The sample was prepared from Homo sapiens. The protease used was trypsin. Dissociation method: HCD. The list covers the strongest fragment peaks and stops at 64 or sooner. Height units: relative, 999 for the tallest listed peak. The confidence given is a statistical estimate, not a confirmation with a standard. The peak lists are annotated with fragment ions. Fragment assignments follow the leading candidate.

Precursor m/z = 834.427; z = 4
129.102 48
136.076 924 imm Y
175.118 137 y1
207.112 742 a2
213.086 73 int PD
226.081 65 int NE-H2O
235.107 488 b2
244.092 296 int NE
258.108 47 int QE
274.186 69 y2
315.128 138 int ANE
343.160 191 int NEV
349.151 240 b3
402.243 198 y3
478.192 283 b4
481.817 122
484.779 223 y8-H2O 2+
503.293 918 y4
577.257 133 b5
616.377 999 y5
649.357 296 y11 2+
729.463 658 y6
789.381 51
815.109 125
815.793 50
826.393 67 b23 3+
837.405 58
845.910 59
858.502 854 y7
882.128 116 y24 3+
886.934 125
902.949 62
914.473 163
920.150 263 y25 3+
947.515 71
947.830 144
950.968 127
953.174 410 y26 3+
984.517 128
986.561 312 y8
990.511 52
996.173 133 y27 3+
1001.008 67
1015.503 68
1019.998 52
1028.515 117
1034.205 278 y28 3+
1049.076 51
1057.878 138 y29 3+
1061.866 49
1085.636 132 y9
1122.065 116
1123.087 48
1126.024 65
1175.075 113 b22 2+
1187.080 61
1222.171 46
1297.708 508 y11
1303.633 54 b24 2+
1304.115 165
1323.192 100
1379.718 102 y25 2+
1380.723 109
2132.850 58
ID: YANEVNSDAGAFKNSLKDLPDVQELITQVR
Probability: 99%
Modifications: none
Molecular formula: C145H232N40O50
Monoisotopic mass: 3333.6841 Da
Cleavages seen: 16 of 29
Source protein: Signal recognition particle subunit SRP68 (SRP68, Q9UHB9)
Location: 492-521